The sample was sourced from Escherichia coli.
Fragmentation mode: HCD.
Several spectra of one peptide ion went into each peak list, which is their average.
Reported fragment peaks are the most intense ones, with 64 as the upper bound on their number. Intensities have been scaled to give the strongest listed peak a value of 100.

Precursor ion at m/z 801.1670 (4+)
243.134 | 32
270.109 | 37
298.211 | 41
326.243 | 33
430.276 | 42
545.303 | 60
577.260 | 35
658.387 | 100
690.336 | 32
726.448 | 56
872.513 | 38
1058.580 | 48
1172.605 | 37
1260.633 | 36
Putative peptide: IVILPHQDLC(cam)PDGAVLEAN(deam)SGETILDAALR, probability 60%; or something else, probability 40%
Peak labels:
243.134 → int LE
270.109 → int PDG
326.243 → b3
430.276 → y4
545.303 → y5
658.387 → y6
872.513 → y8
1058.580 → y10
1172.605 → b10-NH3
1260.633 → y12